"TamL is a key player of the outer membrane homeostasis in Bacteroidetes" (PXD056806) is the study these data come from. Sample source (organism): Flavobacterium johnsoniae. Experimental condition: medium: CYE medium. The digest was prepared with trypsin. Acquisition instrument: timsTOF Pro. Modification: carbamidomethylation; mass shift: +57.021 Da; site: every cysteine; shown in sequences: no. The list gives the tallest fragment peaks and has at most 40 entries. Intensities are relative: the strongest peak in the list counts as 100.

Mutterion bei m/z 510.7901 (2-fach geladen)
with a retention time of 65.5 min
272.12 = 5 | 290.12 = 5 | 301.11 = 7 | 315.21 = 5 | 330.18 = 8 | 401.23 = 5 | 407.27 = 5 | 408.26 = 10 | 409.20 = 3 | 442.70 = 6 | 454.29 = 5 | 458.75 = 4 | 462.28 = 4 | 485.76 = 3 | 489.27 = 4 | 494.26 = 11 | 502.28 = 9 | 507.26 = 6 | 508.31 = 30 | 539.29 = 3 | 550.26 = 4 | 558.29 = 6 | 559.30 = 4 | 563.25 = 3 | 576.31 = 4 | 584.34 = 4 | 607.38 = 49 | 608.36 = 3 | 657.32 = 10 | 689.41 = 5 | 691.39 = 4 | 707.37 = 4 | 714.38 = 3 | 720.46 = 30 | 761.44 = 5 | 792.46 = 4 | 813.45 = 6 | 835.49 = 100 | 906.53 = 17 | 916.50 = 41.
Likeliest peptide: NADIVTFLK, very high
Elemental formula: C47H77N11O14
Calculated monoisotopic mass: 1019.5651 Da
Backbone bonds with an ion: 6 of 8
Species: Flavobacterium johnsoniae
Explained peaks:
mz,ion
301.11,b3
407.27,y3
502.28,parent-NH3²⁺
508.31,y4
607.38,y5
720.46,y6
835.49,y7
906.53,y8